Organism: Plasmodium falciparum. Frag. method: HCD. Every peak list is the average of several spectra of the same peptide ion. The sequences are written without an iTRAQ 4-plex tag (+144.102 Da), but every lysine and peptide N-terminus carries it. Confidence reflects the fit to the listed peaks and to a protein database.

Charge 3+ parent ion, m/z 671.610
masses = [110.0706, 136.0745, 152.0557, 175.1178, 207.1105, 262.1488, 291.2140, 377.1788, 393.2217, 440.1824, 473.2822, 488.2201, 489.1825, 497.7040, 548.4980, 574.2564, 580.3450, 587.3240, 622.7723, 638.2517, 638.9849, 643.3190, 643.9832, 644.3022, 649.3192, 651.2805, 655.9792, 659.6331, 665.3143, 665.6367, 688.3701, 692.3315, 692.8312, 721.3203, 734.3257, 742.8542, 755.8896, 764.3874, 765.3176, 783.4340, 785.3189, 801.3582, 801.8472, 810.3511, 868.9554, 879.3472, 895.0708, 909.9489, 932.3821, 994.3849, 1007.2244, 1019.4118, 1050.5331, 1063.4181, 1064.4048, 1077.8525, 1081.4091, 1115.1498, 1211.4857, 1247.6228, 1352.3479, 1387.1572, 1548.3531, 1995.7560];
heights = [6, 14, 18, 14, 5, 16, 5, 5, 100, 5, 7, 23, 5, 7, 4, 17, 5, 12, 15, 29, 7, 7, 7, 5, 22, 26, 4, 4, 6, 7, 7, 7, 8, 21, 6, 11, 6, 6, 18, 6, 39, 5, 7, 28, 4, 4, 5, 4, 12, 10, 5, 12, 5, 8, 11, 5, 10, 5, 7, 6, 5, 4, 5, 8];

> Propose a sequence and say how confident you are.
  DNNYNNDSFFNM[Oxidation]DSR (99%)

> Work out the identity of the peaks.
175.1178 (y1), 262.1488 (y2), 377.1788 (y3), 638.2517 (y5), 785.3189 (y6), 932.3821 (y7), 1019.4118 (y8), 488.2201 (b3), 651.2805 (b4), 765.3176 (b5), 879.3472 (b6), 994.3849 (b7), 1081.4091 (b8), 574.2564 (y5-CH4SO), 721.3203 (y6-CH4SO), 1063.4181 (b8-H2O), 1064.4048 (b8-NH3), 1211.4857 (b9-NH3), 136.0745 (imm. Y)

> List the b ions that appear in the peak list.
b3, b4, b5, b6, b7 and b8.

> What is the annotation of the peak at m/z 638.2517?
m/z 638.2517 is y5: the last 5 residues (NMDSR), charge 1+.

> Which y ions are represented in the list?
y1, y2, y3, y5, y6, y7 and y8.